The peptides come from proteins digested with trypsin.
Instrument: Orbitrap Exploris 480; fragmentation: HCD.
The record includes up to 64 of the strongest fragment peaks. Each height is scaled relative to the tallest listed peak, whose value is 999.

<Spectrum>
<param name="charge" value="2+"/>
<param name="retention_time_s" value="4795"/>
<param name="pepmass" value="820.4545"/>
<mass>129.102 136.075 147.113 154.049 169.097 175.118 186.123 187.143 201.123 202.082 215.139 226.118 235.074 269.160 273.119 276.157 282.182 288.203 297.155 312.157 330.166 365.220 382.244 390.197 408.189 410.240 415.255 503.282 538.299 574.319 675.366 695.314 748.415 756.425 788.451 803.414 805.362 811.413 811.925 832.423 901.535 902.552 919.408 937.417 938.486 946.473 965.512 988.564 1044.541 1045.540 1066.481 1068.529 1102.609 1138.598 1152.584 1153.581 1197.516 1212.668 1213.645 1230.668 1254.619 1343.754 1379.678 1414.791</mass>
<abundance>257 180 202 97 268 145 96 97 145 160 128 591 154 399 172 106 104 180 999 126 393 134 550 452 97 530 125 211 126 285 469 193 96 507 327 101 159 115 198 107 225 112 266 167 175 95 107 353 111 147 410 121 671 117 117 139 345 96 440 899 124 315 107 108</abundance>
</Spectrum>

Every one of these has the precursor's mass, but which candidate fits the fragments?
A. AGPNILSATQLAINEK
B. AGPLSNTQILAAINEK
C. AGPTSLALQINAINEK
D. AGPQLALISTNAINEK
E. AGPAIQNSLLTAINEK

Which one? E, AGPAIQNSLLTAINEK. b and y ions matched in the spectrum: 8 for A, 8 for B, 8 for C, 10 for D and 18 for E.

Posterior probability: 99%
Explained peaks:
y1-H2O: 129.102
y1: 147.113
internal PA: 169.097
internal LT-CO: 187.143
internal SL: 201.123
internal NS: 202.082
internal LT: 215.139
b3: 226.118
a4: 269.160
y2: 276.157
internal PAI: 282.182
b4: 297.155
a5: 382.244
y3: 390.197
b5: 410.240
internal SLLT: 415.255
y4: 503.282
b6: 538.299
y5: 574.319
y6: 675.366
y14++: 756.425
y7: 788.451
y8: 901.535
y9: 988.564
y10: 1102.609
y11-H2O: 1212.668
y11-NH3: 1213.645
y11: 1230.668
y12: 1343.754
y13: 1414.791